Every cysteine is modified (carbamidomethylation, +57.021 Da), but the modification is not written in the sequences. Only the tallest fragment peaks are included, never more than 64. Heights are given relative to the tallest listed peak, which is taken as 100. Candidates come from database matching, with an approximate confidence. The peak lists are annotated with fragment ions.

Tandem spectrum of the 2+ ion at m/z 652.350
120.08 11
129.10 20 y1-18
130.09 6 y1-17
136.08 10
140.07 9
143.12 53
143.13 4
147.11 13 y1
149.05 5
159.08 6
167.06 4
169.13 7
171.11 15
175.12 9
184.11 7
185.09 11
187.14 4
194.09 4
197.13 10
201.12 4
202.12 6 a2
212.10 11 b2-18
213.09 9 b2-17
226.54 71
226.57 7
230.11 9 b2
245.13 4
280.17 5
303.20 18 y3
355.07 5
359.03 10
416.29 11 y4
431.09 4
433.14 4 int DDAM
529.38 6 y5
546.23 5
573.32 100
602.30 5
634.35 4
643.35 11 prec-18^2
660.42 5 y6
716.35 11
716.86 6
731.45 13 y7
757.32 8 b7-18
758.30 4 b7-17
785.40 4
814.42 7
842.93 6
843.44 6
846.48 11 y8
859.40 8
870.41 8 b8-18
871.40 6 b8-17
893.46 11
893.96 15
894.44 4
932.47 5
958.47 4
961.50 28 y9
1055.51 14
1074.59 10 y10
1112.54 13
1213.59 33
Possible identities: {"QTIDDAMLLGVK": "confident, 99%"}
Modifications: none | Intensity explained: 29% | Cleavages seen: 9 of 11 | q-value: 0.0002 | Residues whose order the peaks leave open: Q1-T2, G10-V11

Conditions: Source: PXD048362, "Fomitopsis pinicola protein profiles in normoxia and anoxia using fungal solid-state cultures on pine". The sample derives from Fomitopsis pinicola. Protein cleavage by trypsin. The mass spectrometer was Orbitrap Exploris 480.